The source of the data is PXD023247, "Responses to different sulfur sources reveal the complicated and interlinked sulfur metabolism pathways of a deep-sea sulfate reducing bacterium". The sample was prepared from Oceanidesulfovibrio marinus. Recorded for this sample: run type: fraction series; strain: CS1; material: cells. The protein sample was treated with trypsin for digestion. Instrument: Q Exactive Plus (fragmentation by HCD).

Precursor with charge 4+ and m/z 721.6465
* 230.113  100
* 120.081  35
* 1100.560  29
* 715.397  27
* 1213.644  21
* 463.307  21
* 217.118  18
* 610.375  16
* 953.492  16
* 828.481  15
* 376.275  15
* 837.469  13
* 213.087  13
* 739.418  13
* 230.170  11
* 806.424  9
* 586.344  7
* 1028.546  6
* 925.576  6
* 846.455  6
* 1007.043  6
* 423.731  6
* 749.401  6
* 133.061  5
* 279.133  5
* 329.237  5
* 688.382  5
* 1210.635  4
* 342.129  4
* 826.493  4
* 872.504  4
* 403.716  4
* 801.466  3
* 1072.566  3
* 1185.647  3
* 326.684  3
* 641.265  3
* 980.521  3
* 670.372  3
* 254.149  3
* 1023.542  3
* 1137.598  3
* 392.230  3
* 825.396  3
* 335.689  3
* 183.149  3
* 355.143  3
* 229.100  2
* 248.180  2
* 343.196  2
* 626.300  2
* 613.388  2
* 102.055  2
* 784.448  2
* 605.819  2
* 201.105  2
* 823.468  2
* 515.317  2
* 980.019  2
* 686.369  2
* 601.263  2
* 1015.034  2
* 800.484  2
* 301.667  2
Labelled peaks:
102.055  imm E
120.081  imm F
230.170  cleaved tag
329.237  b1
342.129  internal PDE
376.275  y1
463.307  y2
515.317  b2
601.263  internal PMGSVE
605.819  y9^2+
610.375  y3
715.397  b4
739.418  y4
749.401  internal DEFK(tmt)
784.448  y10^2+
800.484  a5
828.481  b5
837.469  b10^2+
846.455  internal PDEFK(tmt)
980.019  b13^2+
980.521  b13^2+ 13C
1015.034  b14-NH3^2+
1023.542  b14^2+
1028.546  y14^2+
1137.598  b16^2+
1210.635  y9
Candidates, best first:
1. (tmt)-VWAEIPDEFK(tmt)PMGSVEFSK(tmt)	secure, 99%
Modified residues: a TMT 6/10/11-plex tag on the N-terminus, a TMT 6/10/11-plex tag on K10 and a TMT 6/10/11-plex tag on K19
Molecular formula: C126[13C]12H210N25[15N]3O36S
Theoretical neutral mass: 2882.5497 Da
Error: +2.5 ppm
Explained intensity: 42%
Bond coverage: 12 of 18
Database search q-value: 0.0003
Protein match: Aminotransferase (DQK91_00465, A0A6P1ZKY0)
Measured neutral mass: 2882.557 Da
Cleavage: one end was not made by the enzyme